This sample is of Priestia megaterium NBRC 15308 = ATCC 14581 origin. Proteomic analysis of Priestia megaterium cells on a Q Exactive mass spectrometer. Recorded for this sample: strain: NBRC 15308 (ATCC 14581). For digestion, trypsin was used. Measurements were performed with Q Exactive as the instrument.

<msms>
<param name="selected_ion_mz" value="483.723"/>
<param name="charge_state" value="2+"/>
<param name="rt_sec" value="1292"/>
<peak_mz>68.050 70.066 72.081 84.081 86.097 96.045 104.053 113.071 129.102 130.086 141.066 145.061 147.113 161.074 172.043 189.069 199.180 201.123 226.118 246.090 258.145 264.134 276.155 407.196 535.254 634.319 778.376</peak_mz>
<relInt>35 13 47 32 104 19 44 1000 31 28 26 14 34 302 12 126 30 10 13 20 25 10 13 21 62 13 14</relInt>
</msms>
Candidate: GMGSVGAMEK [almost certain, 99%]
Calculated mass: 965.4310 Da
Bond coverage: 7 of 9
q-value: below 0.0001
Organism: Priestia megaterium
Observed mass: 965.431 Da
Residues the ladder does not order: G1-M2, G6-A7
Interpreted peaks: 161.074 is a(2) | 189.069 is b(2) | 535.254 is y(5) | 72.081 is immonium V | 104.053 is immonium M | 147.113 is y(1) | 84.081 is immonium K-NH3 | 129.102 is y(1)-H2O | 130.086 is y(1)-NH3 | 258.145 is y(2)-H2O | 407.196 is y(3) | 246.090 is b(3) | 778.376 is y(8) | 634.319 is y(6) | 276.155 is y(2)